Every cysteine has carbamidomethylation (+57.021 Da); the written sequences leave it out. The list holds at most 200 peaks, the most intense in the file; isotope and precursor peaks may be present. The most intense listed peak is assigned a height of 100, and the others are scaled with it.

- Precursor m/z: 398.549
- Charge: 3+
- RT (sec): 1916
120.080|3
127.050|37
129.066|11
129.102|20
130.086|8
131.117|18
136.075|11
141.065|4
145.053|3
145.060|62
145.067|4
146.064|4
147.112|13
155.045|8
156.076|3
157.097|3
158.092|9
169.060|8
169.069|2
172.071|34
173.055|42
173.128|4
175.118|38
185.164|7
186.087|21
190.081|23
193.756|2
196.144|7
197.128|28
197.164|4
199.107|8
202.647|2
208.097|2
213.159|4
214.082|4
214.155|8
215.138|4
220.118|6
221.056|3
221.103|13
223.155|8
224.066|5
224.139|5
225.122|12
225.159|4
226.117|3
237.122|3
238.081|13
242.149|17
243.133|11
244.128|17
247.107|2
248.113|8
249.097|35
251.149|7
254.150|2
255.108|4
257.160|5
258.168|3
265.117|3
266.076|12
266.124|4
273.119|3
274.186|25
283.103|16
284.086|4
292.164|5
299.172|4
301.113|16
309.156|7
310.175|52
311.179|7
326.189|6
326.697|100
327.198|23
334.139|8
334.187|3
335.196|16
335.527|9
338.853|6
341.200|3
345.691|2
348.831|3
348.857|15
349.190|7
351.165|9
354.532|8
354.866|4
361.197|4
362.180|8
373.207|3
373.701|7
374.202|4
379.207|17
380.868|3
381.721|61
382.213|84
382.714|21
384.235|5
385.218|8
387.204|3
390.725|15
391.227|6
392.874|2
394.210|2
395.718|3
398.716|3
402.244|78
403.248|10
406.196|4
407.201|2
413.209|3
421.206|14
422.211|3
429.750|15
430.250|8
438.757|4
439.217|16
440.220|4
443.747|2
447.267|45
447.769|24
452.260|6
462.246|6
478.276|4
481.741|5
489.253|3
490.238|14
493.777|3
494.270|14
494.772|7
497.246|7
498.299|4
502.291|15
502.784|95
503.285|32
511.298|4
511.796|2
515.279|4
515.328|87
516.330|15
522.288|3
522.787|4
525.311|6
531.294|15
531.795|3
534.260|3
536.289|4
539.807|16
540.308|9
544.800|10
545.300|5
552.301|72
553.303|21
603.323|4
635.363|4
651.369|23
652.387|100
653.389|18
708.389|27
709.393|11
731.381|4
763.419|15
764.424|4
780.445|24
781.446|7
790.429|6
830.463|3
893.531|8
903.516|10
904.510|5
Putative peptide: DGQLQHIQVR (confidence 0.99)
Modifications: none | Molecular formula: C50H84N18O16 | Protein: Putative 2-alkenal reductase (NVIE_011300, A0A060HP70) | Position in protein: 386-395 | Protein's organism: Nitrososphaera viennensis | Observed mass: 1192.625 Da | Order not shown by the fragments: none
Peak annotations:
175.118	y1
274.186	y2
402.244	y3
515.328	y4
258.168	y4 2+
652.387	y5
326.697	y5 2+
780.445	y6
390.725	y6 2+
893.531	y7
447.267	y7 2+
511.298	y8 2+
341.200	y8 3+
539.807	y9 2+
173.055	b2
301.113	b3
158.092	y1-NH3
257.160	y2-NH3
384.235	y3-H2O
385.218	y3-NH3
498.299	y4-NH3
635.363	y5-NH3
763.419	y6-NH3
382.213	y6-NH3 2+
438.757	y7-NH3 2+
502.784	y8-NH3 2+
531.294	y9-NH3 2+
155.045	b2-H2O
283.103	b3-H2O
284.086	b3-NH3
145.060	a2
273.119	a3
392.874	parent-NH3 3+
186.087	internal GQ
214.155	internal QL-CO
223.155	internal HI-CO
242.149	internal QL
251.149	internal HI
266.124	internal QH
299.172	internal GQL
379.207	internal LQH
478.276	internal HIQV
146.064	a2 isotope
327.198	y5 2+ isotope
382.714	y6-NH3 2+ isotope
391.227	y6 2+ isotope
403.248	y3 isotope
447.769	y7 2+ isotope
503.285	y8-NH3 2+ isotope
511.796	y8 2+ isotope
516.330	y4 isotope
531.795	y9-NH3 2+ isotope
540.308	y9 2+ isotope
653.389	y5 isotope
764.424	y6-NH3 isotope
781.446	y6 isotope

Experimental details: The sample material stems from Nitrososphaera viennensis EN76. The sample was digested using trypsin. The spectra come from Q Exactive HF, and fragmentation was by HCD.